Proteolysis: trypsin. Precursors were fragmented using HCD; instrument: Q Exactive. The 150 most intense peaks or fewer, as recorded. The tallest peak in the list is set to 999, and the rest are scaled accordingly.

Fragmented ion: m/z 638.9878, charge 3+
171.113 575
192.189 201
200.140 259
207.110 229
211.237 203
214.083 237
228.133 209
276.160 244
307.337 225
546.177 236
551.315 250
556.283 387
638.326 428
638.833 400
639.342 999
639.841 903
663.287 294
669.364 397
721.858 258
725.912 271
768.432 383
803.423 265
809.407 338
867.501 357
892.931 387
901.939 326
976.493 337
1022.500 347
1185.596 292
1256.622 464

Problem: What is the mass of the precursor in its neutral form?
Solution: Mass (neutral) 1913.942 Da, computed as (m/z − 1.00728) × 3.

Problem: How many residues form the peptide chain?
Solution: It has 18 residues.

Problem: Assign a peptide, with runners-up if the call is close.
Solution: LGGTGSSVAYNVEEFKEK (almost certain)

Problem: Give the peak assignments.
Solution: b2 171.113; a3 200.140; b3 228.133; y2 276.160; y4 551.315; y12++ 721.858; y6 809.407; y17-NH3++ 892.931; y8 1022.500; y9 1185.596; y10 1256.622

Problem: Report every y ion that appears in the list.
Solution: y2, y4, y6, y8, y9, y10 and y12.

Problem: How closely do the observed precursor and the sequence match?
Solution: From the calculated m/z, 638.9863, an error of +2.3 ppm follows.

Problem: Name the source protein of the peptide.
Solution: Carbamoyl phosphate synthase large chain, N-terminal section (carB1, O67869), residues 174 to 191.

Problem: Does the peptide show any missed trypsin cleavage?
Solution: Cleavage was missed after K16, for a total of 1.